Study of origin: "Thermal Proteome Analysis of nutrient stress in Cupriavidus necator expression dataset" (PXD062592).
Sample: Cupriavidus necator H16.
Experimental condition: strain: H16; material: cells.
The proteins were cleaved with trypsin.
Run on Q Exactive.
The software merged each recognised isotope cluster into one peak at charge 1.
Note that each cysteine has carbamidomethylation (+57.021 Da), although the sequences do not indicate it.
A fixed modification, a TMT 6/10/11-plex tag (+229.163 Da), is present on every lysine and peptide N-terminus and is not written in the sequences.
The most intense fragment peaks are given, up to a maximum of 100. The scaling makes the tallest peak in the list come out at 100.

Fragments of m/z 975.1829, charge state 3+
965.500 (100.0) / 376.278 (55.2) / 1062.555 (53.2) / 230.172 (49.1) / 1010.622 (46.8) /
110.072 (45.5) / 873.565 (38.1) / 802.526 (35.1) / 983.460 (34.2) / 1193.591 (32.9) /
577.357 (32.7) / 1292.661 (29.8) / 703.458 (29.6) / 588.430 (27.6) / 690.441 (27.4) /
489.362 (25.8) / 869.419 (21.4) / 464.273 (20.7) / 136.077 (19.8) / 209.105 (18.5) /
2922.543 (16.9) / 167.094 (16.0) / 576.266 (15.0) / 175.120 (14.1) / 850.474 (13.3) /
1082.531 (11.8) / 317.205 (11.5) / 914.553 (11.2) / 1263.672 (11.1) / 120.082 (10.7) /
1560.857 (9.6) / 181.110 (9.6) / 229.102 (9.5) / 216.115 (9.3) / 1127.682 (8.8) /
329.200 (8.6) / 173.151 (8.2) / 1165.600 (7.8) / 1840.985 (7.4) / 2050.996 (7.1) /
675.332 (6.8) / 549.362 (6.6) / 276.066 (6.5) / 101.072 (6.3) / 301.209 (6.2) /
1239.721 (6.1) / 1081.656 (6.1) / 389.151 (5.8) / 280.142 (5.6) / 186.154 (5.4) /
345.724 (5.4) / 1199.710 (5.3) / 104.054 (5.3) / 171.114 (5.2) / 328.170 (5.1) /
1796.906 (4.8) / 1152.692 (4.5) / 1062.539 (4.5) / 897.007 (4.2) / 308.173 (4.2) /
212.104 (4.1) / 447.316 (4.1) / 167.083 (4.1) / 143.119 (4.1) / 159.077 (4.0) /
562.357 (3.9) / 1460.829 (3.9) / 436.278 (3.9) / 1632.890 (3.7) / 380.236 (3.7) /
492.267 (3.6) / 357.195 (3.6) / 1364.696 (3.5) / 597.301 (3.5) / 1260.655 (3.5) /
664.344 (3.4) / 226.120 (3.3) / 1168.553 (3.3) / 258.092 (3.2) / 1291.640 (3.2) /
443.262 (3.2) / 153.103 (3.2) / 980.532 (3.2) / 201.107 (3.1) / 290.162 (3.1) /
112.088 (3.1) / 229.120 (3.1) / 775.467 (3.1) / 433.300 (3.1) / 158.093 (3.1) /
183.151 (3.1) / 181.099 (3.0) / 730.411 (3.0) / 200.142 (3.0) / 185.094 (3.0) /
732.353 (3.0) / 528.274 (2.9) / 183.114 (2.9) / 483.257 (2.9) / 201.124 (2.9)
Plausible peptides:
* SFILCDPMVATGYSAAHAVDVLK (very strong)
Modified residues: only the fixed ones
Formula: C126[13C]8H213N29[15N]2O37S2
Explained intensity: 70%
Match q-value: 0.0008
Taxon: Cupriavidus necator
Measured neutral mass: 2922.527 Da
Order not fixed by the main ion series: G12-Y13
Fragment assignments: y1+ 376.278, y2+ 489.362, y3+ 588.430, y4+ 703.458, y5+ 802.526, y6+ 873.565, y7+ 1010.622, y8+ 1081.656, y9+ 1152.692, y10+ 1239.721, y12++ 730.411, y13+ 1560.857, b1+ 317.205, b2+ 464.273, b3+ 577.357, b4+ 690.441, b5+ 850.474, b6+ 965.500, b7+ 1062.555, b8+ 1193.591, b9+ 1292.661, b17+ 2050.996, y20-NH3++ 1165.600, a2+ 436.278, a3+ 549.362, int. VA-CO 143.119, int. TG 159.077, int. VA 171.114, int. AH-CO 181.110, int. PM-CO 201.107, int. AH 209.105, int. PM 229.102, int. CD 276.066, int. AAH 280.142, int. HAV 308.173, int. PMV 328.170, int. LCD 389.151, immonium M 104.054, immonium H 110.072, immonium F 120.082, immonium Y 136.077, intact tag 230.172